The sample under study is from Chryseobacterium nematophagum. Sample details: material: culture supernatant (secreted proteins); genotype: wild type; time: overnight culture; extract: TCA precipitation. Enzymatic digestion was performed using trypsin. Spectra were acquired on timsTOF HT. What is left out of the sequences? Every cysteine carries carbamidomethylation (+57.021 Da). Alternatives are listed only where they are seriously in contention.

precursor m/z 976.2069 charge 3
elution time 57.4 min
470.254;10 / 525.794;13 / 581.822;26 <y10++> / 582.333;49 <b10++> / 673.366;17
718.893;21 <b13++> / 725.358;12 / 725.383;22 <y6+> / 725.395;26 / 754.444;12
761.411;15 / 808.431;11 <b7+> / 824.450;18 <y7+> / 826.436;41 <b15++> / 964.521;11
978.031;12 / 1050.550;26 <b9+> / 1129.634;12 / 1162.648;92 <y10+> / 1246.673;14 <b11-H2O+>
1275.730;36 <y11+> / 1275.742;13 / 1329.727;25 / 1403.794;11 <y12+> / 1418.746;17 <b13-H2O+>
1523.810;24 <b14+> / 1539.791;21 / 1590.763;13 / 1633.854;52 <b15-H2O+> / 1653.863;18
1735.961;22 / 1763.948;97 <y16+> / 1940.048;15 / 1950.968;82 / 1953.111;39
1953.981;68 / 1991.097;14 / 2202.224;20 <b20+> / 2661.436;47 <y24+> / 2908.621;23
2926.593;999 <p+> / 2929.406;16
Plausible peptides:
1. HKENSVIEIITTASQIPQIVGTEYKK | probable, 90%
Formula: C130H216N34O42 | Precursor mass error: +6.1 ppm | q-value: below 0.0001 | Observed mass: 2925.599 Da